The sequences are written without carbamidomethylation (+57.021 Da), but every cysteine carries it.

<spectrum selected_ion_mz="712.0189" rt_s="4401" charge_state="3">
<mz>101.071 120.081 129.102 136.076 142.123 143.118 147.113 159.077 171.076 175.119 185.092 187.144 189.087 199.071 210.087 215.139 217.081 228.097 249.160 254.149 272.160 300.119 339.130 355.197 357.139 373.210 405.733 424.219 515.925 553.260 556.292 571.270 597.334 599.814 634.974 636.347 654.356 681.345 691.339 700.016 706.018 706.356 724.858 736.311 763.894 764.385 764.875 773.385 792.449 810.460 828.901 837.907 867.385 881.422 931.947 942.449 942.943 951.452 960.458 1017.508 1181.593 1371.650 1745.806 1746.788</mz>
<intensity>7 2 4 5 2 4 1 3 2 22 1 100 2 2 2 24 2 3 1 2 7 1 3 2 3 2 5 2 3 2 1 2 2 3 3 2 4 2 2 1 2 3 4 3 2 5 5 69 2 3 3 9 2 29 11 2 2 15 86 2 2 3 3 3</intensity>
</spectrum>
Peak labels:
175.119  y1 +R
597.334  y5
654.356  y6 +G
810.460  y7 +R
405.733  y7++
556.292  y10++ +SVN[+0.9840]
599.814  y11++ +S
681.345  y12++ +Y
724.858  y13++ +S
773.385  y14++ +P
837.907  y15++ +E
881.422  y16++ +S
931.947  y17++ +T
960.458  y18++ +G
215.139  b2 +TL
272.160  b3 +G
373.210  b4 +T
636.347  y6-H2O
792.449  y7-H2O
1181.593  y11-NH3
764.385  y14-H2O++
764.875  y14-NH3++
828.901  y15-H2O++
951.452  y18-H2O++
254.149  b3-H2O
355.197  b4-H2O
571.270  b6-H2O
187.144  a2
706.018  p-H2O+++
159.077  internal GT
171.076  internal TS-H2O
185.092  internal PS
189.087  internal TS
199.071  internal SE-H2O
217.081  internal SE
136.076  Imm-Y
706.356  p-H2O+++ iso1
Best match: TLGTSEPSYSSVN[+0.9840]RGPPLDR
Certainty: 98%
Share of listed intensity explained: 87%
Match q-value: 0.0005
Protein: Uroplakin-3a (Upk3a, Q9JKX8)
Species: Mus musculus
Neutral mass: 2133.035 Da

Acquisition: This sample is of Mus musculus origin. Recorded for this sample: genotype: wild type; material: bladder; extract: integral membrane fraction (carbonate-extracted); time: adult. Proteins were proteolysed with trypsin.